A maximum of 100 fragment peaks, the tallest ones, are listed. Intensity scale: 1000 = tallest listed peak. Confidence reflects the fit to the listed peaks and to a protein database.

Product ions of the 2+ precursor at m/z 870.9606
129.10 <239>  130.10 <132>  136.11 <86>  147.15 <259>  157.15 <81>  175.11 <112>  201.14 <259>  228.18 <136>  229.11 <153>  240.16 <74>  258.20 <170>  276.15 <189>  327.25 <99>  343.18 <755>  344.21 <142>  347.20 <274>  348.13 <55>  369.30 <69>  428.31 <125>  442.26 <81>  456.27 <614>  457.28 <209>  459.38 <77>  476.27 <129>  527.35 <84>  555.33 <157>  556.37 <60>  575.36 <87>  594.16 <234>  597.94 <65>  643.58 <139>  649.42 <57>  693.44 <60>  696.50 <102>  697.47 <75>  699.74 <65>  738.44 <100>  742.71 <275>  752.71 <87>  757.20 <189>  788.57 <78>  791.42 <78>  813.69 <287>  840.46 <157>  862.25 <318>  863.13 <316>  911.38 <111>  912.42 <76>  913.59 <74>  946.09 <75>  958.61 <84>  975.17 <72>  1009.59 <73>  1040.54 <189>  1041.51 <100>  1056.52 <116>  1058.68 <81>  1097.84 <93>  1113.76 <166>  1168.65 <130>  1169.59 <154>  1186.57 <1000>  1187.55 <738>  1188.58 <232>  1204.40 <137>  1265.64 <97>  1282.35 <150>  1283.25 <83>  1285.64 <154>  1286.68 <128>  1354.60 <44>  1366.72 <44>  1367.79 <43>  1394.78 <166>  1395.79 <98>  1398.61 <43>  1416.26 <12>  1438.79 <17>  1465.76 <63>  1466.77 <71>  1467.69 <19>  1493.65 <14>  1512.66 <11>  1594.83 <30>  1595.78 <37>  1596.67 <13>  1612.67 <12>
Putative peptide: DINLVPTRQEVEAEK (prob. 99%)
Chemical formula: C74H125N21O27; Calculated mass: 1739.9054 Da; Share of listed intensity explained: 61%; Bonds covered: 10 of 14; Source protein: Pleckstrin homology domain-containing family A member 6 (Plekha6, Q7TQG1); Position in protein: 871-885; Order taken from the database: P6-E10
Peak annotations:
147.15,y1 +K
276.15,y2 +E
347.20,y3 +A
476.27,y4 +E
575.36,y5 +V
1186.57,y10
1285.64,y11 +V
643.58,y11 2+
757.20,y13 2+ +NL
813.69,y14 2+ +I
229.11,b2 +DI
343.18,b3 +N
456.27,b4 +L
555.33,b5 +V
1265.64,b11
1394.78,b12 +E
1465.76,b13 +A
1594.83,b14 +E
129.10,y1-H2O
258.20,y2-H2O
459.38,y4-NH3
1168.65,y10-H2O
1169.59,y10-NH3
201.14,a2
428.31,a4
527.35,a5
1009.59,a9
1366.72,a12
862.25,p-H2O 2+
457.28,b4 isotope
556.37,b5 isotope
1187.55,y10 isotope
1286.68,y11 isotope
1395.79,b12 isotope
1466.77,b13 isotope
1595.78,b14 isotope

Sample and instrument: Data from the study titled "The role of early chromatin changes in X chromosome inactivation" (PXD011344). organism=Mus musculus. Experimental condition: strain: TX1072 female embryonic stem cell line or derived clone; material: embryonic stem cell nuclear extract; extract: anti-FLAG immunoprecipitation, on-bead digest. Proteolysis: trypsin. The instrument was Orbitrap Fusion, and the fragmentation method was HCD. Low-resolution MS/MS; allow 0.5 m/z on fragment masses.